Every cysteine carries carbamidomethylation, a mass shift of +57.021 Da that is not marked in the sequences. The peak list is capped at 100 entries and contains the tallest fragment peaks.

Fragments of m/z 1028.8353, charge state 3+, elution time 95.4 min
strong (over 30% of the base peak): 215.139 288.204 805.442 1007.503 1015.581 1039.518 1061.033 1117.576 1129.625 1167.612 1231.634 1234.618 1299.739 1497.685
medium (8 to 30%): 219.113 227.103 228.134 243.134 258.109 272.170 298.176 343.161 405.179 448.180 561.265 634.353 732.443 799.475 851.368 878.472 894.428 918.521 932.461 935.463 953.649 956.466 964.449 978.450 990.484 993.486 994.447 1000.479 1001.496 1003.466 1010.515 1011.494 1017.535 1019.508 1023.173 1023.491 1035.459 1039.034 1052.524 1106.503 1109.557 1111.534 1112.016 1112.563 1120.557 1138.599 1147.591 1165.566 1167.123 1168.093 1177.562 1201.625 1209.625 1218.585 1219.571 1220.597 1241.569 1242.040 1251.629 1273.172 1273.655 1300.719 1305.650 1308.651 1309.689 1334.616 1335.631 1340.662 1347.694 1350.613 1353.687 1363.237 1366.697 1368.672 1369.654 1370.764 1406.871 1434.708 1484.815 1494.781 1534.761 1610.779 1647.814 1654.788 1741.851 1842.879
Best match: AFADAM[Oxidation]EVIPSTLAENAGLNPISTVTELR and a calcium ion in place of two protons (+37.947 Da), position not fixed by the fragments
Confidence in the match: probable, 90%
Species: Homo sapiens; Precursor neutral mass: 3083.484 Da
What each peak is: [(288.204, "y2 +LR"), (805.442, "y7"), (918.521, "y8 +I"), (1015.581, "y9 +P"), (1129.625, "y10 +N"), (1299.739, "y12 +GL"), (1370.764, "y13 +A"), (1484.815, "y14 +N"), (1061.033, "y20 2+"), (1117.576, "y21 2+ +I"), (1167.123, "y22 2+ +V"), (1231.634, "y23 2+ +E"), (1340.662, "y25 2+ +AM[Oxidation]"), (932.461, "y26 3+ +D"), (219.113, "b2 +AF"), (405.179, "b4 +AD"), (851.368, "b8"), (964.449, "b9 +I"), (1052.524, "y20-NH3 2+"), (1007.503, "precursor-CH4SO 3+"), (1023.173, "precursor-NH3 3+"), (258.109, "internal-ADA"), (298.176, "internal-IPS")]

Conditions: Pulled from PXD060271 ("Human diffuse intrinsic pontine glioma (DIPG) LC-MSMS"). The biological material was derived from Homo sapiens. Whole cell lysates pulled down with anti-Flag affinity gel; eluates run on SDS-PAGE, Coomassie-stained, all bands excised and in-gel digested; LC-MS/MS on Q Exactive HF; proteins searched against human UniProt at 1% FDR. The sample: material: cells; extract: anti-Flag immunoprecipitation. The proteins had been digested by trypsin. For these measurements the instrument was Q Exactive HF and fragmentation was done by HCD.